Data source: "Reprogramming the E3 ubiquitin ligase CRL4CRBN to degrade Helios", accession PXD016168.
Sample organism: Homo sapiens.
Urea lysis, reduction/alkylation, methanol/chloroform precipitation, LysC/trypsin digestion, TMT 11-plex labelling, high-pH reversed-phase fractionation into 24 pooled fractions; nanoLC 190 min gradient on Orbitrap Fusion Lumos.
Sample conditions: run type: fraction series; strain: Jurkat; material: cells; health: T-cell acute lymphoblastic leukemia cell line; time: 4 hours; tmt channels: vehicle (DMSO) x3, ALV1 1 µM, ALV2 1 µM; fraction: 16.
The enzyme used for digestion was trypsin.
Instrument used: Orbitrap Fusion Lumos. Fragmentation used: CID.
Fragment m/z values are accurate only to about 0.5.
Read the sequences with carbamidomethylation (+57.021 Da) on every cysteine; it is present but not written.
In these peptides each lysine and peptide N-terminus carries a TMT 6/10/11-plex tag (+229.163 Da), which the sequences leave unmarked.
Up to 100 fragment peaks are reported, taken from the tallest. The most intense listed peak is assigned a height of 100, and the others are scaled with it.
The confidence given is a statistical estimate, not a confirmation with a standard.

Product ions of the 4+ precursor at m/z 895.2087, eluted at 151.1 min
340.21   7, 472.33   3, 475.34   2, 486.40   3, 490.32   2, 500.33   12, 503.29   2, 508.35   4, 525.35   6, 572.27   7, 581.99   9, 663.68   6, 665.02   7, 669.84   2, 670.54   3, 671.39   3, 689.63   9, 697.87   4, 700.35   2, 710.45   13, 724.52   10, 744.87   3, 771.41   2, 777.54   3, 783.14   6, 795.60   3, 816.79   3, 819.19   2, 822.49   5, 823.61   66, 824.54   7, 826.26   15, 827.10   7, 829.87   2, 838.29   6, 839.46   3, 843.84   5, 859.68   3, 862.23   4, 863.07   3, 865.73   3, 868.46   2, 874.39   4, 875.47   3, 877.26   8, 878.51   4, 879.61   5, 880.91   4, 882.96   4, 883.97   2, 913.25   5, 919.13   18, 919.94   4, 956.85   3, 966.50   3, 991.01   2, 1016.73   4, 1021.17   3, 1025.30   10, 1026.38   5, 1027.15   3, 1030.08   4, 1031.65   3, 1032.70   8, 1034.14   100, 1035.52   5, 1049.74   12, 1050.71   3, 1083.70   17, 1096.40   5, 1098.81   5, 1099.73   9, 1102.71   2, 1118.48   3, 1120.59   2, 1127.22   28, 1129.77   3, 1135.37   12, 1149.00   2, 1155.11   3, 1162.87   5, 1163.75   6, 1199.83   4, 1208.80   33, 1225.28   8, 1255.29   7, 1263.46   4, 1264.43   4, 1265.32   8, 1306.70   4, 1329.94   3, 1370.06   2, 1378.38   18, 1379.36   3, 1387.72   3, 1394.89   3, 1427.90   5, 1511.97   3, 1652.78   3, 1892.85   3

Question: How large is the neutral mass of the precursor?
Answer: 3576.806 Da, which is the difference m/z − 1.00728 multiplied by 4.

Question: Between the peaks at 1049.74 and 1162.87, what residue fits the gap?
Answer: Peak-to-peak difference 113.13; matches leucine or isoleucine (L/I), residue mass 113.08.

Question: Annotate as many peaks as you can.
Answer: {"1034.14": "y17^2", "823.61": "b6", "1208.80": "y20^2", "1127.22": "y19^2", "919.13": "y23^3", "1378.38": "y23^2", "1083.70": "y18^2", "710.45": "b5", "500.33": "b3", "1049.74": "b8", "1135.37": "b28^3", "1025.30": "y17-18^2", "724.52": "y6", "581.99": "b9^2", "689.63": "y17^3", "1265.32": "y21^2", "1225.28": "b20^2", "1032.70": "b8-17", "824.54": "b6+i", "1096.40": "b18^2", "1162.87": "b9", "1427.90": "b23^2", "879.61": "y14^2", "966.50": "y8", "1329.94": "y22^2", "1511.97": "b12", "1031.65": "b8-18", "1394.89": "b11-18", "1050.71": "b8+i", "1387.72": "y11", "490.32": "y4"}

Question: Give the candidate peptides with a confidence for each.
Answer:
#1 NGVPLLPELYSVPPDRVDEEYQNPHTVDR, 99%

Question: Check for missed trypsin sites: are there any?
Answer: The peptide has 1, after R16.

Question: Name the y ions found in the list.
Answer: y4, y6, y8, y11, y14, y17, y18, y19, y20, y21, y22 and y23.

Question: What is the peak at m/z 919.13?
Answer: The ion y23^3 gives the peak at m/z 919.13; it corresponds to the last 23 residues (PELYSVPPDRVDEEYQNPHTVDR), charge 3+.